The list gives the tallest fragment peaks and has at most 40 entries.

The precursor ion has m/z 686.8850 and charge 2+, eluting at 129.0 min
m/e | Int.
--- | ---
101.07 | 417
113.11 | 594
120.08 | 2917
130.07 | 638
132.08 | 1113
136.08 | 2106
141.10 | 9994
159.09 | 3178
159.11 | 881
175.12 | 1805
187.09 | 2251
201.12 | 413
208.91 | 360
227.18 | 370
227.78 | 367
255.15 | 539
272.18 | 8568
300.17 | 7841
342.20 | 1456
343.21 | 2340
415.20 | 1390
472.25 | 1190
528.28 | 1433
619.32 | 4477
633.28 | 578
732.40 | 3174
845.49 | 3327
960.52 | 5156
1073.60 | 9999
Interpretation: IWLDLIFEAPR
Confidence: 99%
Mods: none
Molecular formula: C67H101N15O16
Calculated monoisotopic mass: 1371.7551 Da
Error: +0.3 ppm
Matched intensity: 75%
Backbone bonds with an ion: 9 of 10
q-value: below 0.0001
Source protein: Uncharacterized protein (Pden_1983, A1B3I1)
Protein positions: 237-247
Species: Paracoccus denitrificans
Precursor neutral mass: 1371.755 Da
Order not shown by the fragments: I1-W2
Labelled peaks:
y1: 175.12
y2: 272.18
y3: 343.21
y4: 472.25
y5: 619.32
y6: 732.40
y7: 845.49
y8: 960.52
y9: 1073.60
b2: 300.17
b4: 528.28
y2-NH3: 255.15
int(LI): 227.18
int(LDL): 342.20
int(WLD): 415.20
imm F: 120.08
imm W: 159.09

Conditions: Material from Paracoccus denitrificans PD1222 was analysed. The sample: strain: PD1222; material: cells; time: mid-exponential phase; extract: SDS lysate, tryptic peptides (SP3). The protease used was trypsin. The mass spectrometer was Q Exactive.